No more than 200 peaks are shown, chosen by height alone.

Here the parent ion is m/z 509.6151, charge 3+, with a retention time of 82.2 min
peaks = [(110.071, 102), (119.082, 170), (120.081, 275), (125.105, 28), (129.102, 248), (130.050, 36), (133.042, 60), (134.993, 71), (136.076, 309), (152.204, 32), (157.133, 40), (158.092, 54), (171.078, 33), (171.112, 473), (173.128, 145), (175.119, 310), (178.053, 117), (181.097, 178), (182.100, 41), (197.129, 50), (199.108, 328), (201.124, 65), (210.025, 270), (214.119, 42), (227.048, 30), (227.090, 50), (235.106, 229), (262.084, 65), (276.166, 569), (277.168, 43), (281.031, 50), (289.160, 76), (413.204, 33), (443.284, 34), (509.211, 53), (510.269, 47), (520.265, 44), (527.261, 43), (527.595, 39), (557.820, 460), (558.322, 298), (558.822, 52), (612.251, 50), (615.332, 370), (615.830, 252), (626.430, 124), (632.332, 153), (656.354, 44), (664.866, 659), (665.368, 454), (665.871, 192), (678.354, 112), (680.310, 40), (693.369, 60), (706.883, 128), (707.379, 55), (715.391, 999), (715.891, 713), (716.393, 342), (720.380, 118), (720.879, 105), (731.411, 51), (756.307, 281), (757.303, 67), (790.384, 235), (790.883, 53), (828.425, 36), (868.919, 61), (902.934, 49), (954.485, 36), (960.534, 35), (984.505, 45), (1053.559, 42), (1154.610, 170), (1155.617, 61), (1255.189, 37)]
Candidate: PTVDLNRVLNETR [99%]
PTMs: none
Elemental formula: C64H111N21O22
Theoretical neutral mass: 1525.8213 Da
Share of listed intensity explained: 63%
Cleavages seen: 8 of 12
Protein match: Keratin, type I cuticular Ha1 (KRT31, Q15323)
Observed mass: 1525.823 Da
Residues the ladder does not order: L5-R7, L9-E11
Ions assigned: 158.092 y1-NH3, 171.112 a2, 173.128 internal-TV-CO, 175.119 y1, 181.097 b2-H2O, 182.100 b2-H2O iso1, 199.108 b2, 201.124 internal-TV, 276.166 y2, 277.168 y2 iso1, 413.204 b4, 557.820 y9++, 558.322 y9++ iso1, 558.822 y9++ iso2, 615.332 y10++, 615.830 y10++ iso1, 632.332 y5, 656.354 y11-NH3++, 664.866 y11++, 665.368 y11++ iso1, 665.871 y11++ iso2, 706.883 y12-NH3++, 707.379 y12-NH3++ iso1, 715.391 y12++, 715.891 y12++ iso1, 716.393 y12++ iso2, 731.411 y6

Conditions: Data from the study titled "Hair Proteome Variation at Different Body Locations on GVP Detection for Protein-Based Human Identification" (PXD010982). Sample organism: Homo sapiens. Recorded for this sample: material: hair. Proteins were subjected to digestion with trypsin. Fragmentation was carried out by HCD, with Q Exactive as the instrument.